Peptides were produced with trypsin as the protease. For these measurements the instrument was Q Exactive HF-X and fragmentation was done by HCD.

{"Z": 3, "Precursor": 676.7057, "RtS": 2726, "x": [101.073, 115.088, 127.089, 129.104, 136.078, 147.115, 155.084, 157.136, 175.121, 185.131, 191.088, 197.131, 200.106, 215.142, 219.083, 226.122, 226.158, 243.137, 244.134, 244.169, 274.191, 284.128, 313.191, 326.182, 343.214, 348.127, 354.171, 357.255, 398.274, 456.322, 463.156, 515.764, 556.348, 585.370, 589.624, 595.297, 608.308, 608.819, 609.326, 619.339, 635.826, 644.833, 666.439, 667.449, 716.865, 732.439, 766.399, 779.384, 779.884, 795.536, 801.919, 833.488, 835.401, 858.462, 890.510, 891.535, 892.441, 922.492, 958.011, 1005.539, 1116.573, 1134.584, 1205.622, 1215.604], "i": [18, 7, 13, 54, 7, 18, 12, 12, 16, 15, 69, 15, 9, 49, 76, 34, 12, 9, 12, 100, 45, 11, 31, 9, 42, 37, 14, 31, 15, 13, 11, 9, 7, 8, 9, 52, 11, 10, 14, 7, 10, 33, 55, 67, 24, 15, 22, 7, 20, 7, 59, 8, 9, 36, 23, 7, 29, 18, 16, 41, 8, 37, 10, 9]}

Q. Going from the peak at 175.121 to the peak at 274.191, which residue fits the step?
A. gap=99.070; residue=valine (V); residue mass=99.068

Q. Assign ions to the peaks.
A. [(175.121, "y1 +R"), (274.191, "y2 +V"), (716.865, "y12^2"), (766.399, "y13^2 +V"), (801.919, "y14^2 +A"), (858.462, "y15^2 +I"), (922.492, "y16^2 +Q"), (958.011, "y17^2 +A"), (185.131, "b2 +IA"), (313.191, "b3 +Q"), (157.136, "a2"), (101.073, "immonium Q")]

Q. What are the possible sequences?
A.
#1 IAQIAVSELREETQADVR - 99%

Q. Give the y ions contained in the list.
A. y1, y2, y12, y13, y14, y15, y16 and y17.

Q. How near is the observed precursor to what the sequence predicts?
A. m/z calculated: 676.6955. Resulting error: +15.0 ppm.